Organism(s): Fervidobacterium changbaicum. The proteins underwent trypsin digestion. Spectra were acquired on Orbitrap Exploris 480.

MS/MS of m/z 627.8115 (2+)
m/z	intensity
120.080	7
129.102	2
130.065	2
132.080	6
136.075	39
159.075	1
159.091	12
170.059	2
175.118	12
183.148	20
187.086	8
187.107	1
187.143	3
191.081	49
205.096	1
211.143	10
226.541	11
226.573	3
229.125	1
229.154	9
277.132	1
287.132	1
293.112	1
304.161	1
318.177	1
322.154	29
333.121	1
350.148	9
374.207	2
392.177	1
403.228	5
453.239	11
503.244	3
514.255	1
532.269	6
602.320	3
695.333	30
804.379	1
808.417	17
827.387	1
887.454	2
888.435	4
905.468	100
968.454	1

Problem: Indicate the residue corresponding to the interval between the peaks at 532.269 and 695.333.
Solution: The step is 163.064; tyrosine (Y) has residue mass 163.063 and matches it.

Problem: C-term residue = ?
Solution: The residue is arginine (R).

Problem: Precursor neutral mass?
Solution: Neutral mass = 2 × (m/z − 1.00728) = 1253.608 Da.

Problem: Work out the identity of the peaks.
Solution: 175.118 = y1+ +R; 304.161 = y2+ +E; 403.228 = y3+ +V; 532.269 = y4+ +E; 695.333 = y5+ +Y; 808.417 = y6+ +L; 905.468 = y7+ +P; 453.239 = y7++; 350.148 = b2+ +YW; 287.132 = y2-NH3+; 514.255 = y4-H2O+; 887.454 = y7-H2O+; 888.435 = y7-NH3+; 322.154 = a2+; 183.148 = internal PL-CO; 211.143 = internal PL; 293.112 = internal YE; 374.207 = internal PLY; 392.177 = internal YEV; 503.244 = internal PLYE; 136.075 = immonium Y; 159.091 = immonium W

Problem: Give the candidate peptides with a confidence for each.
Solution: YWPLYEVER 98%

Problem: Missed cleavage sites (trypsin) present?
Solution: None were missed.

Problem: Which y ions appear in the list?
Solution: y1, y2, y3, y4, y5, y6 and y7.

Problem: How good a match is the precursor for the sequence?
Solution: m/z calculated: 627.8113. Resulting error: +0.3 ppm.